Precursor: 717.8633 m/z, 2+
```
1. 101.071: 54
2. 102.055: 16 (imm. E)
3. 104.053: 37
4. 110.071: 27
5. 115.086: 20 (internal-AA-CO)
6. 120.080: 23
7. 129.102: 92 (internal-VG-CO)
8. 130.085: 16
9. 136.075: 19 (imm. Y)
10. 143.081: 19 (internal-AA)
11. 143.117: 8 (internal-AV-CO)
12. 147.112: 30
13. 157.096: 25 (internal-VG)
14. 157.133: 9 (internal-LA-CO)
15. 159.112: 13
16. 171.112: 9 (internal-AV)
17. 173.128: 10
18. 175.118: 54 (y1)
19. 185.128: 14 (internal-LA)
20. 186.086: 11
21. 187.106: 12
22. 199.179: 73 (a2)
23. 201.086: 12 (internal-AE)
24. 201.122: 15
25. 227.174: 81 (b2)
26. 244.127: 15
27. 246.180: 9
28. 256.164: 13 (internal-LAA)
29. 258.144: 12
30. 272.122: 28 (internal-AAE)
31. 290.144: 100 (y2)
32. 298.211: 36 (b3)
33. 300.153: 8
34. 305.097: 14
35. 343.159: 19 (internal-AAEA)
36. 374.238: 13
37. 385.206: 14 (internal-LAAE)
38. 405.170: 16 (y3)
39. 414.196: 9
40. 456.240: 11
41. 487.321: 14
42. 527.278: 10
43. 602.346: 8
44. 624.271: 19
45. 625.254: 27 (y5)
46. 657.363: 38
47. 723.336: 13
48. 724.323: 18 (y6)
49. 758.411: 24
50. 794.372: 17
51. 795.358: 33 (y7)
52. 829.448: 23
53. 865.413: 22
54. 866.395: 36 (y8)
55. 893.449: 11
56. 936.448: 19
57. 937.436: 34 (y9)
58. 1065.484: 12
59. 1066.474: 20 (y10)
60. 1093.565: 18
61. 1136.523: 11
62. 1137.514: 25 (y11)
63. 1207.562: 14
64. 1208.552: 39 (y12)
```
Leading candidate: LLAAEAAAVGYN[Deamidated]DR
Reliability: confident
Elemental formula: C62H99N17O22
Monoisotopic mass: 1433.7151 Da
Mass error: -2.1 ppm
Share of listed intensity explained: 60%
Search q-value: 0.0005
Organism: Sparus aurata
Neutral mass: 1433.712 Da

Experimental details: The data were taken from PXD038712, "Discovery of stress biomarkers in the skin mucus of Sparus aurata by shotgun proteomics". Sample from Sparus aurata. Recorded for this sample: material: skin mucus; treatment: hypoxia. Proteins were cut into peptides with trypsin. Note that the instrument was Q Exactive.